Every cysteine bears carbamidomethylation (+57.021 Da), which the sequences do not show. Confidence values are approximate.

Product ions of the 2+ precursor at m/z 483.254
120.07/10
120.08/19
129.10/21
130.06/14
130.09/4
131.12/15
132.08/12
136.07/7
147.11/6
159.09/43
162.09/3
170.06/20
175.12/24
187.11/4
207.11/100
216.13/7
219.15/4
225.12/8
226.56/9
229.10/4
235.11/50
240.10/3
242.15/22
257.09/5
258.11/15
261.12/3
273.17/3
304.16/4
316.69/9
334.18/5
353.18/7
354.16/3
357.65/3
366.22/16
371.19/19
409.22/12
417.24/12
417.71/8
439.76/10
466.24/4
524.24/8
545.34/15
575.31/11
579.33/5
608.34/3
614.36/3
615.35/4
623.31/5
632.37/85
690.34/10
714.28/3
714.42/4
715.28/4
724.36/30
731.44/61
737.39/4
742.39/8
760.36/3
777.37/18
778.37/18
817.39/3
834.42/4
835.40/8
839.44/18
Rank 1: LQTVDAYR
Estimated probability: 99%
Other contenders: nothing close
Bond coverage: 5 of 7 | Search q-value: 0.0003 | Organism: Fervidobacterium pennivorans | Order not shown by the fragments: L1-Q2, A6-Y7
Interpreted peaks: 175.12 is y1+, 409.22 is y3+, 524.24 is y4+, 623.31 is y5+, 724.36 is y6+, 242.15 is b2+, 225.12 is b2-NH3+, 136.07 is immonium Y
Probable second peptide in the scan: SFVSKLER (2+, m/z 483.27): 235.11 is b2+, 304.16 is y2+, 334.18 is b3+, 417.24 is y3+, 545.34 is y4+, 632.37 is y5+, 731.44 is y6+

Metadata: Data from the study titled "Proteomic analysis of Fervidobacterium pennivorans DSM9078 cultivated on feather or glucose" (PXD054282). The sample was prepared from Fervidobacterium pennivorans DSM 9078. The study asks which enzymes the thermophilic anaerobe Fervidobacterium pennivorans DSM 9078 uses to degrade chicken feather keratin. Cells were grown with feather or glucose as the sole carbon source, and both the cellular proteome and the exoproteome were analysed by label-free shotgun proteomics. Sample conditions: strain: DSM 9078; genome: CP003260. The proteins were cleaved with trypsin. Instrument | Orbitrap Exploris 480.